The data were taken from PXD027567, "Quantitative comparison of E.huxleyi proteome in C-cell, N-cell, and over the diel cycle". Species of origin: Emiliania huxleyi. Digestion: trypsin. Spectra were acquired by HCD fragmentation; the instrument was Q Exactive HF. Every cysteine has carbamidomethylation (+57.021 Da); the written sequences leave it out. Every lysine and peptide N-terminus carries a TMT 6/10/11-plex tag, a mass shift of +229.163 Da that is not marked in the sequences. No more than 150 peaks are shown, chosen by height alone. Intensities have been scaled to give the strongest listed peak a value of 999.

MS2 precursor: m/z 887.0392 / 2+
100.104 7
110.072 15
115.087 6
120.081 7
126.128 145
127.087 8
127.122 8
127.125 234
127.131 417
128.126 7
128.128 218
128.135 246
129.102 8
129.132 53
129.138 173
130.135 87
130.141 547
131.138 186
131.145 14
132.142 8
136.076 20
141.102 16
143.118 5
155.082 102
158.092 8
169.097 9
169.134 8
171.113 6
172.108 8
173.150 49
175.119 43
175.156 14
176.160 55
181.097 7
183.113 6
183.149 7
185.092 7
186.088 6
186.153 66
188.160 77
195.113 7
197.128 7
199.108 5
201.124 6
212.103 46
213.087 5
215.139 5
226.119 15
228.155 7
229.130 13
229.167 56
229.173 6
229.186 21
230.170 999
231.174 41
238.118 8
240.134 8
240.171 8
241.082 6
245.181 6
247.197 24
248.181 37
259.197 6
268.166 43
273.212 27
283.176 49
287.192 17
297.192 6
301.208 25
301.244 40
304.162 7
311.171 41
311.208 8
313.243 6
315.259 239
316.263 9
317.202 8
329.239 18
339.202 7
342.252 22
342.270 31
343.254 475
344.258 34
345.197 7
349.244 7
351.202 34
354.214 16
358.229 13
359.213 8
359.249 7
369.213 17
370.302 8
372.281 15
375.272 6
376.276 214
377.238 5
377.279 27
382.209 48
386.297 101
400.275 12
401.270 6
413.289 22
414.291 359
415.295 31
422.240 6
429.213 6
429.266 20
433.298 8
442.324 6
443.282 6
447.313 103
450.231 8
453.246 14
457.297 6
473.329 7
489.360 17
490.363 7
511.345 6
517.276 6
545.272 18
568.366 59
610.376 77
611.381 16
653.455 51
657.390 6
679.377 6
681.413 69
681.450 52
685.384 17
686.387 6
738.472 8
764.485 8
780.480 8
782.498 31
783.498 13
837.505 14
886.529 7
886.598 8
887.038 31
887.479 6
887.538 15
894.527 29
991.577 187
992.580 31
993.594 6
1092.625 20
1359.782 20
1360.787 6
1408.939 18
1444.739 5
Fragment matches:
y1	376.276
y2	447.313
y3	610.376
y4	681.413
y5	780.480
y6	837.505
y7	894.527
y8	991.577
y9	1092.625
y12	1359.782
b1	343.254
b2	414.291
b3	511.345
b4	568.366
b5	681.450
b6	782.498
y1-NH3	359.249
b6-H2O	764.485
a1	315.259
a2	386.297
a5	653.455
prec++	887.038
internal-PG-CO	127.087
internal-AP-CO	141.102
internal-GL-CO	143.118
internal-PG	155.082
internal-AP	169.097
internal-GL	171.113
internal-TP-H2O	181.097
internal-LT-H2O	197.128
internal-TP	199.108
internal-PGG	212.103
internal-LT	215.139
internal-APG	226.119
internal-PGL	268.166
internal-PGGV	311.171
internal-APGL	339.202
internal-PGLT	369.213
internal-PGGVA	382.209
internal-PGGVAY	545.272
imm Y	136.076
whole tag	230.170
reporter	126.128
reporter	127.122
reporter	127.125
reporter	127.131
reporter	128.126
reporter	128.128
reporter	128.135
reporter	129.132
reporter	129.138
reporter	130.135
reporter	130.141
reporter	131.138
reporter	131.145
reporter 13C	132.142
whole tag 13C	231.174
a1 13C	316.263
b1 13C	344.258
y1 13C	377.279
b2 13C	415.295
y3 13C	611.381
b6 13C	783.498
prec++ 13C	887.538
y8 13C	992.580
y12 13C	1360.787
Putative peptide: LAPGLTPGGVAYAK (confidence 99%)
Modifications: only the fixed ones | Molecular formula: C77[13C]8H139N17[15N]2O21 | Calculated mass: 1772.0602 Da | Intensity explained: 83% | Organism: Emiliania huxleyi | Measured neutral mass: 1772.064 Da | Specificity: one end was not made by the enzyme | Order not shown by the fragments: none